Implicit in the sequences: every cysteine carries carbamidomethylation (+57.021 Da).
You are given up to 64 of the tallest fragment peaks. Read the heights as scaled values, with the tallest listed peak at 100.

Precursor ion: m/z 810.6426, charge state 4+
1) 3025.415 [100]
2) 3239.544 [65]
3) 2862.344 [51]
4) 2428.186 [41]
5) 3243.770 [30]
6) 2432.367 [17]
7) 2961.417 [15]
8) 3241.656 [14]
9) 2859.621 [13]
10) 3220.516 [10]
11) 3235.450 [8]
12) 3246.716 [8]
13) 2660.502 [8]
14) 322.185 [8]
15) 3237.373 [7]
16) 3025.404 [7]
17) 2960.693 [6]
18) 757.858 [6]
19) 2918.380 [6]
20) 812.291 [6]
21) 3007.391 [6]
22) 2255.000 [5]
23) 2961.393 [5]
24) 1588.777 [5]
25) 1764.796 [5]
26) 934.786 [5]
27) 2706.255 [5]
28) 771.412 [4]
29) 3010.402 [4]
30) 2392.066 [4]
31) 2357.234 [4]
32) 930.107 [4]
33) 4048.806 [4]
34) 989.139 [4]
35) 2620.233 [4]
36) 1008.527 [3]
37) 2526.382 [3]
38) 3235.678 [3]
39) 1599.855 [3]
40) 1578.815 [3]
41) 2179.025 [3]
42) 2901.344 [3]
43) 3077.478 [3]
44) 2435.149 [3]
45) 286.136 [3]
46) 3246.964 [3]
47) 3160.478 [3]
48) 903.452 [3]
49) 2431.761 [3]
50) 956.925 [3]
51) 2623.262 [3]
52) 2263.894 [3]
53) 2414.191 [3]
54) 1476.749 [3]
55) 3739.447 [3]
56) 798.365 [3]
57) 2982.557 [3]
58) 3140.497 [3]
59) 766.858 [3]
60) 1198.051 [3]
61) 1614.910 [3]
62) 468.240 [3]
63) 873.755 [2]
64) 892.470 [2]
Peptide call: TIYGVSKVHTELM[Oxidation]GEYYYYRYGLDFR
Probability: 90%
Elemental formula: C151H215N35O43S | Calculated monoisotopic mass: 3238.5434 Da | Mass error: -0.6 ppm | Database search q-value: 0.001 | Protein: L-threonine 3-dehydrogenase, mitochondrial (Tdh, Q8K3F7) | Location: 193-218 | Taxon: Mus musculus | Stretches of unproven order: T1-I2, G4-V5, K7-V8, T10-M13, G14-D24, F25-R26
Fragment assignments:
- 322.185: y_2+
- 1764.796: y_13+
- 2255.000: y_17+
- 2392.066: y_18+
- 873.755: y_20+++
- 2706.255: y_21+
- 2862.344: y_23+
- 3025.415: y_24+
- 2918.380: b_24+
- 2961.417: y_24-CH4SO+
- 3007.391: y_24-H2O+
- 2901.344: b_24-NH3+
- 3239.544: parent+

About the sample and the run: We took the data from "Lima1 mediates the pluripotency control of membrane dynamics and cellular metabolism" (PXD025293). The specimen is from Mus musculus. Sample conditions: treatment: proximity-dependent biotinylation of Lima1 interactors; extract: anti-biotin antibody enrichment of biotinylated peptides. Proteolysis was carried out with trypsin. These spectra were measured on timsTOF Pro. The peak lists were processed by MaxQuant, which moves fragments of known charge to their 1+ m/z.